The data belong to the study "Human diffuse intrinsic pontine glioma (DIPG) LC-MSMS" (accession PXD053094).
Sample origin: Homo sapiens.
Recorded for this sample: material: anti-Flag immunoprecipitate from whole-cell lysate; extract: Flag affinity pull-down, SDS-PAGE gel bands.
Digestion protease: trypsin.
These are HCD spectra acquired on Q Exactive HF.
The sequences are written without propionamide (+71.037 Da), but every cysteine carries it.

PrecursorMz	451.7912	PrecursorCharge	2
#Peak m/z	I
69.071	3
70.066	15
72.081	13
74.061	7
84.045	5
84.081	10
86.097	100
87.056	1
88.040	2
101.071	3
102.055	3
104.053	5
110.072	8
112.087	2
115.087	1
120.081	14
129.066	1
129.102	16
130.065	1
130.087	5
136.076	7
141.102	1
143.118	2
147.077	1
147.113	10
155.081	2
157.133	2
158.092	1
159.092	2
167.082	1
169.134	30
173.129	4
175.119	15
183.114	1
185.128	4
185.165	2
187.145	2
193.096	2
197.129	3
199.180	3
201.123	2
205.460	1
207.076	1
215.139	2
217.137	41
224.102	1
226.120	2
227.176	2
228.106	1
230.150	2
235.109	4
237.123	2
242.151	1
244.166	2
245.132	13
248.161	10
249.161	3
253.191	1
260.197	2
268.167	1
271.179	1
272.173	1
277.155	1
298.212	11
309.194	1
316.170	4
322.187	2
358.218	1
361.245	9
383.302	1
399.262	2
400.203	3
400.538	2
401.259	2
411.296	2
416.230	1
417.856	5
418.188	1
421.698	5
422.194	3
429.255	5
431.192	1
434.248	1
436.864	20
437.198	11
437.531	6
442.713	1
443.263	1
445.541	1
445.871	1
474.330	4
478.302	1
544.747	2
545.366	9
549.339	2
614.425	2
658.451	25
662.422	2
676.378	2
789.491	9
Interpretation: IMLAIITK [0.99]
Elemental formula: C42H79N9O10S | Share of listed intensity explained: 56% | Backbone bonds with an ion: 7 of 7 | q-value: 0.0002 | Observed mass: 901.568 Da | Residues the ladder does not order: none
Fragment ions:
* 74.06 = T immonium
* 84.08 = K-NH3 immonium
* 86.10 = L/I immonium
* 104.05 = M immonium
* 129.10 = y1-H2O
* 130.09 = y1-NH3
* 147.11 = y1
* 157.13 = int. LA-CO
* 185.13 = int. LA
* 187.15 = int. IT-CO
* 197.13 = int. IT-H2O
* 199.18 = int. II-CO
* 215.14 = int. IT
* 217.14 = a2
* 227.18 = int. II
* 230.15 = y2-H2O
* 245.13 = b2
* 248.16 = y2
* 298.21 = int. LAI
* 316.17 = int. MLA
* 358.22 = b3
* 361.25 = y3
* 399.26 = int. AIIT
* 401.26 = a4
* 411.30 = int. LAII
* 429.26 = b4
* 474.33 = y4
* 545.37 = y5
* 658.45 = y6
* 789.49 = y7